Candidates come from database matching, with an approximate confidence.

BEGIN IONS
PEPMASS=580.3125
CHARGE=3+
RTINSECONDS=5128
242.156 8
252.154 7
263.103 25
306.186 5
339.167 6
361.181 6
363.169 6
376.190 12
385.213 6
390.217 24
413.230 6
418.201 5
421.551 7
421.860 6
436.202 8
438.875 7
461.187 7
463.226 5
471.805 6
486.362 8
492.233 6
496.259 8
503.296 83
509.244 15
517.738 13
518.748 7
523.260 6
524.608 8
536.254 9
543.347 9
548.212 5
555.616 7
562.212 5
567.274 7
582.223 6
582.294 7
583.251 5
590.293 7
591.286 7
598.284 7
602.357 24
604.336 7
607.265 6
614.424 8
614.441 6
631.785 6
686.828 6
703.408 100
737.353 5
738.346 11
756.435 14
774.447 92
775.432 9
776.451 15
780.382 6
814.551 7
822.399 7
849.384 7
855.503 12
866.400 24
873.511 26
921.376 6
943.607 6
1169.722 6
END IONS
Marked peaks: y3+ (390.217), y4+ (503.296), y4++ (252.154), y5+ (602.357), y6+ (703.408), y7+ (774.447), y8+ (873.511), b2+ (263.103), b3+ (376.190), b4+ (523.260), b6+ (738.346), b7+ (866.400), y7-H2O+ (756.435), y8-H2O+ (855.503), b7-NH3+ (849.384), internal FSQ (363.169)
Suggested sequence: FDIFSQQVATVIQSR, 99%
Mods: none | Molecular formula: C78H123N21O24 | Monoisotopic mass: 1737.9050 Da | Precursor mass error: +6.1 ppm | Matched intensity: 58% | Bonds covered: 10 of 14 | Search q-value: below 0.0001 | Protein: Vacuolar protein sorting-associated protein 35 (VPS35, Q96QK1) | Location: 325-339 | Taxon: Homo sapiens | Measured neutral mass: 1737.916 Da | Termini: one end was not made by the enzyme | Residues the ladder does not order: F1-D2, S5-Q6, Q13-R15

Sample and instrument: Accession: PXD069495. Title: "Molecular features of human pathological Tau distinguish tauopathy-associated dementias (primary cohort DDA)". Sample from Homo sapiens. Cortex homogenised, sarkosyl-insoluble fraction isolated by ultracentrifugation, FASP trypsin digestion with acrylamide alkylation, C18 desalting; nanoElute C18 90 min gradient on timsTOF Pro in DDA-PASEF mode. Conditions of this sample: material: cerebral cortex; clinical group: Alzheimer disease; extract: sarkosyl-insoluble fraction. Digested with trypsin. The mass spectrometer used for acquisition was timsTOF Pro.